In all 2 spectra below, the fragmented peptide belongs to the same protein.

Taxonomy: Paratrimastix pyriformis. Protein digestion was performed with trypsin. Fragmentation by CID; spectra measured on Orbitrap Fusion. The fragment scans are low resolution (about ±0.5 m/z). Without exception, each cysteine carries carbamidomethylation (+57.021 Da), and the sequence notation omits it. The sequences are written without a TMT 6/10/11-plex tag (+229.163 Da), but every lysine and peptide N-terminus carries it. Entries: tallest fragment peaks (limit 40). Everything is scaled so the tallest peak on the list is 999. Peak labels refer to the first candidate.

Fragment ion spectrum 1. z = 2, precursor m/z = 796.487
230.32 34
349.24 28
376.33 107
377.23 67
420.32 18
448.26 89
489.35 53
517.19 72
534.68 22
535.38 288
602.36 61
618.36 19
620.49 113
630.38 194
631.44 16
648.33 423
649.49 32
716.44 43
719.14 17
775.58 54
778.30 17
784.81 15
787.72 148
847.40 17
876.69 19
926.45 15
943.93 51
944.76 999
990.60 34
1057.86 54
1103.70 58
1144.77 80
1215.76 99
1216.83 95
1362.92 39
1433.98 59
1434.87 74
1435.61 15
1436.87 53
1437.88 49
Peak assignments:
  944.76 y6
  648.33 b4
  535.38 b3
  630.38 b4-H2O
  787.72 parent-H2O²⁺
  620.49 a4
  376.33 y1
  1215.76 y9
  448.26 b2
  1144.77 y8
  517.19 b3-H2O
  602.36 y3
  1103.70 b8
  1057.86 y7
  489.35 y2
  716.44 y4
  990.60 b7
  649.49 b4 isotope
  349.24 a1
  420.32 a2
  631.44 b4-H2O isotope
Peptide call: FASIPMNLLK, probability 99%

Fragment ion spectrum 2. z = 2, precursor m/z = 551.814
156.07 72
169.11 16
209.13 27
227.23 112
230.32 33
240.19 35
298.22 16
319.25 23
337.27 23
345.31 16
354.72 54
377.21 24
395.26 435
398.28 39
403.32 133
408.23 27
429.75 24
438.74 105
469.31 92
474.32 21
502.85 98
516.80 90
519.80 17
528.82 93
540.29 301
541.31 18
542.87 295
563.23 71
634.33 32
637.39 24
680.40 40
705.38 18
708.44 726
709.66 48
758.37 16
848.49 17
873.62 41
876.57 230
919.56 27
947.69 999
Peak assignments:
  947.69 b9
  708.44 b6
  395.26 y4
  540.29 b4
  542.87 parent-H2O²⁺
  876.57 b8
  227.23 y2
  469.31 b3
  156.07 y1
  563.23 y6
  680.40 a6
  398.28 b2
  634.33 y7
  919.56 a9
  209.13 y2-H2O
  377.21 y4-H2O
  637.39 b5
  541.31 b4 isotope
  298.22 y3
Peptide call: PAAAPAPAAH, probability 99%

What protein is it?
Phosphoserine aminotransferase (PAPYR_1542, A0ABQ8URU9).

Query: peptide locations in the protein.
FASIPMNLLK (84-93), PAAAPAPAAH (378-387).

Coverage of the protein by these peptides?
Covered: 20 of 387 residues = 5%.